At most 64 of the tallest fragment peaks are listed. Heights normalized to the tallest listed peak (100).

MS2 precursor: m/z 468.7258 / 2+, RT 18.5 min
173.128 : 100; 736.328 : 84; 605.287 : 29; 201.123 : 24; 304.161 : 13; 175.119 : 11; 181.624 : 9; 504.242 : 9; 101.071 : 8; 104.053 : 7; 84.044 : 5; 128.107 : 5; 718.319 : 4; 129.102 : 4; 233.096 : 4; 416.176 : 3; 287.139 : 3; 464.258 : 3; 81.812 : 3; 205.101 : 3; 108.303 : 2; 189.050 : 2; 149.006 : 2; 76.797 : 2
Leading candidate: TVMTAEER - 0.99
Calculated monoisotopic mass: 935.4382 Da
Explained intensity: 84%
Bond coverage: 4 of 7
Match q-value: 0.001
Observed mass: 935.437 Da
Fragment ions: [(175.12, "y1"), (304.16, "y2"), (605.29, "y5"), (736.33, "y6"), (201.12, "b2"), (416.18, "y3-NH3"), (718.32, "y6-H2O"), (173.13, "a2"), (205.10, "internal MT-CO"), (233.10, "internal MT"), (84.04, "imm E-H2O"), (104.05, "imm M")]

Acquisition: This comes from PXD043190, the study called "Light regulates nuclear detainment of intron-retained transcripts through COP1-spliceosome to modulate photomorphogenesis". Taxon: Arabidopsis thaliana. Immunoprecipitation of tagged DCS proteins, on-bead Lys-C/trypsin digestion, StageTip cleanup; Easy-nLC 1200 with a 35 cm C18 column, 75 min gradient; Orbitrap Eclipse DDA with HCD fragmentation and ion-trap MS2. Conditions of this sample: genotype: DCS3 overexpression (HA tag); treatment: immunoprecipitation bait DCS3 (HA tag). The enzyme used for digestion was trypsin. The spectra were recorded with HCD fragmentation.